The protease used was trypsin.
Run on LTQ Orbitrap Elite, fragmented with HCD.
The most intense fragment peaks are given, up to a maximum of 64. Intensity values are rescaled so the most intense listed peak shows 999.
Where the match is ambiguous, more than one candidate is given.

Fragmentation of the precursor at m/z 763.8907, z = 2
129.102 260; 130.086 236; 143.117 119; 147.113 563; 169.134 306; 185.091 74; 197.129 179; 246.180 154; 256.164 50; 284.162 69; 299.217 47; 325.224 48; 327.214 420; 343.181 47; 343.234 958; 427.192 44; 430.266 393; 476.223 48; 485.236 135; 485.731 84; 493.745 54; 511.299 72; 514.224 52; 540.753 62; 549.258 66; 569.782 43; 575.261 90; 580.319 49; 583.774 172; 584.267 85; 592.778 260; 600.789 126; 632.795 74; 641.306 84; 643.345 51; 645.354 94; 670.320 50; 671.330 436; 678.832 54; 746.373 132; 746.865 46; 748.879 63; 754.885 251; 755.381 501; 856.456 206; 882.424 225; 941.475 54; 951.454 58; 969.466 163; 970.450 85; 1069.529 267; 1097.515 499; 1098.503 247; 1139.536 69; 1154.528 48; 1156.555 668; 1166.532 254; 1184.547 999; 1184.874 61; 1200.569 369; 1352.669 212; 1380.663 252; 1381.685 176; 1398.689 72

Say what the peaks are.
129.102  y1-H2O
130.086  y1-NH3
143.117  a2
147.113  y1
169.134  int(PV-CO)
185.091  int(PS)
197.129  int(PV)
246.180  y2
284.162  int(SPV)
299.217  a3
325.224  y3-H2O
327.214  b3
343.234  y3
427.192  int(PNSQ)
430.266  y4
476.223  b9-H2O++
485.236  b9++
511.299  b5
514.224  int(PNSQS)
540.753  b10-NH3++
549.258  b10++
583.774  b11-H2O++
584.267  b11-NH3++
592.778  b11++
600.789  y11++
632.795  b12-NH3++
641.306  b12++
645.354  y6
670.320  y12-NH3++
671.330  b6
678.832  y12++
754.885  parent-H2O++
755.381  parent-NH3++
856.456  y8
882.424  b8
951.454  b9-H2O
969.466  b9
1097.515  b10
1156.555  a11
1166.532  b11-H2O
1184.547  b11
1200.569  y11
1352.669  a13
1380.663  b13

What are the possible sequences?
GLRPSC[Carbamidomethyl]PNSQSPVK [99%]

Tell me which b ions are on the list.
b3, b5, b6, b8, b9, b10, b11, b12 and b13.

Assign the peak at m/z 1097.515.
The signal at m/z 1097.515 is annotated b10: the first 10 residues (GLRPSCPNSQ), charge 1+.

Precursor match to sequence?
Calculated m/z: 763.8908; error: -0.2 ppm.

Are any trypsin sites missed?
Count: 0.